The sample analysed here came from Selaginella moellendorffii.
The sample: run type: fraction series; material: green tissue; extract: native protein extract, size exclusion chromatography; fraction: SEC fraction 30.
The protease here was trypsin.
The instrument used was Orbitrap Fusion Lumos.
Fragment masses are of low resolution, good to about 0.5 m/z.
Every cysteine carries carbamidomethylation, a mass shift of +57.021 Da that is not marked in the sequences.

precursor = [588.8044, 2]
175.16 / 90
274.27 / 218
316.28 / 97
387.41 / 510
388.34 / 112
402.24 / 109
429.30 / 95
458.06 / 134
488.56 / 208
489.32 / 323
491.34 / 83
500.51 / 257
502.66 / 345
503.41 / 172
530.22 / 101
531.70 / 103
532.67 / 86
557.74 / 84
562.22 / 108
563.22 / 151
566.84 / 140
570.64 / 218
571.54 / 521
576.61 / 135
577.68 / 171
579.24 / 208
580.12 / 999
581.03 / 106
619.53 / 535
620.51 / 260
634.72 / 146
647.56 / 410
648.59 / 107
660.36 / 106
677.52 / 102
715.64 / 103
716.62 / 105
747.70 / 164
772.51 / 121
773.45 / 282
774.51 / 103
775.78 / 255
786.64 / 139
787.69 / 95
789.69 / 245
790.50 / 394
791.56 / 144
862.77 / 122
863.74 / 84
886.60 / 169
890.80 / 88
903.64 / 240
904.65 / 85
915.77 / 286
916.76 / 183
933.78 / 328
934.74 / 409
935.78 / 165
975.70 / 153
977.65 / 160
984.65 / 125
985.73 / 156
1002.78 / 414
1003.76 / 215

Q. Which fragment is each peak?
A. 175.16: y1 | 274.27: y2 | 387.41: y3 | 500.51: y4 | 647.56: y5 | 402.24: b4 | 677.52: b6 | 790.50: b7 | 903.64: b8 | 660.36: b6-17 | 772.51: b7-18 | 773.45: b7-17 | 984.65: b9-18 | 580.12: prec-18^2 | 388.34: y3 13C | 648.59: y5 13C | 774.51: b7-17 13C | 791.56: b7 13C | 904.65: b8 13C

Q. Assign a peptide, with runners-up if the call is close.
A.
- GDNDQFLLVR (0.99)

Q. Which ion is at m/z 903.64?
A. Assignment for m/z 903.64: b8, i.e. the first 8 residues (GDNDQFLL), charge 1+.

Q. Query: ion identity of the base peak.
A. The ion observed at m/z 580.12 is prec-18^2. It represents the whole peptide after loss of water.